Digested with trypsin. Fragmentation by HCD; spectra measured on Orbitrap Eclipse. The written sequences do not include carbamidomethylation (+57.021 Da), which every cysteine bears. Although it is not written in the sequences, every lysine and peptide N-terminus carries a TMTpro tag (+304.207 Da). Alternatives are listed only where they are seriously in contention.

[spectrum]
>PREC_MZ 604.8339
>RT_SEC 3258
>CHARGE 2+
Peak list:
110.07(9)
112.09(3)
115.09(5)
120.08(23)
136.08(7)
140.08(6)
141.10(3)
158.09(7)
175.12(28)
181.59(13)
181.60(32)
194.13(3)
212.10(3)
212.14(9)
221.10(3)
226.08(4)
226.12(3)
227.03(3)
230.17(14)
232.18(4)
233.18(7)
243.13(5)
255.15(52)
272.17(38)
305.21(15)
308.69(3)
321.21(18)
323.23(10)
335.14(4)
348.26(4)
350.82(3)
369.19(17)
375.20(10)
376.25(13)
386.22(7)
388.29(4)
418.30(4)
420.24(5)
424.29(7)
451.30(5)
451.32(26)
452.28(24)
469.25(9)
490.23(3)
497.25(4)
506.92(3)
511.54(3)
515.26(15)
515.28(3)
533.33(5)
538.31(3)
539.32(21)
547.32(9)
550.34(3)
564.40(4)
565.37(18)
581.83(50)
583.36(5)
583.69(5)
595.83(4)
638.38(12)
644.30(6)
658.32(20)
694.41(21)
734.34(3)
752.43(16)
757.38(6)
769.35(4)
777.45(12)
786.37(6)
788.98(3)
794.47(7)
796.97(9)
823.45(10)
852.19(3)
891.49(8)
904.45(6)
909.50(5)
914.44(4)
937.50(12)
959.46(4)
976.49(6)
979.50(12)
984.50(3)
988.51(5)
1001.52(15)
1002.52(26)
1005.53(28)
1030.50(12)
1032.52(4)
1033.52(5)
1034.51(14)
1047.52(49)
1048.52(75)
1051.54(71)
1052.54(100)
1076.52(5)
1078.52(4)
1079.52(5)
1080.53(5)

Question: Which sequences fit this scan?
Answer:
* FLET[Formyl]NPR (strong)

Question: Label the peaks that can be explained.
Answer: y1 = 175.12, y2 = 272.17, y3 = 386.22, y4 = 515.26, y5 = 644.30, y6 = 757.38, b1 = 452.28, b2 = 565.37, b3 = 694.41, b4 = 823.45, b5 = 937.50, y1-NH3 = 158.09, y2-NH3 = 255.15, y3-NH3 = 369.19, y4-H2O = 497.25, a1 = 424.29, a5 = 909.50, p-H2O++ = 595.83, immonium R-NH3 = 112.09, immonium F = 120.08, tag ion = 305.21

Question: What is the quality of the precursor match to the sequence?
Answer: m/z calculated: 604.8334. Resulting error: +0.9 ppm.